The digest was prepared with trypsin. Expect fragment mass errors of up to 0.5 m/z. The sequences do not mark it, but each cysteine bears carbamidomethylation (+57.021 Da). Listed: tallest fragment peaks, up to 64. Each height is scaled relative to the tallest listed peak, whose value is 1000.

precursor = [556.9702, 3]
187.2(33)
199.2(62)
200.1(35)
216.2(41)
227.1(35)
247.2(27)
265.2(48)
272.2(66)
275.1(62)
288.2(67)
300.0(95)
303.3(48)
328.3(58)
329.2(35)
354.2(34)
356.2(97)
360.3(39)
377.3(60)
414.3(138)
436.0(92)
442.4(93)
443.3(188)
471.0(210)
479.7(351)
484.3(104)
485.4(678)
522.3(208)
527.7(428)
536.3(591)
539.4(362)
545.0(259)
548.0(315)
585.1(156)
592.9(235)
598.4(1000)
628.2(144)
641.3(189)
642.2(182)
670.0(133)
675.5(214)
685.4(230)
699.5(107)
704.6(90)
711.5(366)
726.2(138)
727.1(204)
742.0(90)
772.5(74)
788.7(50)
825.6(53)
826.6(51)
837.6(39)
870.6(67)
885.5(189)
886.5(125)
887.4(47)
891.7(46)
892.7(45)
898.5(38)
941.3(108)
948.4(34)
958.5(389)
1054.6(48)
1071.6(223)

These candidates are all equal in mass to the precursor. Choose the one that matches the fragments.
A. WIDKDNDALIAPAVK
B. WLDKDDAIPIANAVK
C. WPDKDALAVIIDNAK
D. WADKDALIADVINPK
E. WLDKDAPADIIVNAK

WIDKDNDALIAPAVK (A). b and y ions matched: 18 for A, 12 for B, 6 for C, 5 for D and 11 for E.

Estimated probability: 99%
Labelled peaks: 414.3 is y4, 485.4 is y5, 598.4 is y6, 300.0 is y6++, 711.5 is y7, 356.2 is y7++, 685.4 is y13++, 742.0 is y14++, 772.5 is b6, 887.4 is b7, 958.5 is b8, 479.7 is b8++, 1071.6 is b9, 536.3 is b9++, 592.9 is b10++, 641.3 is b5-NH3, 628.2 is y12++ or b11++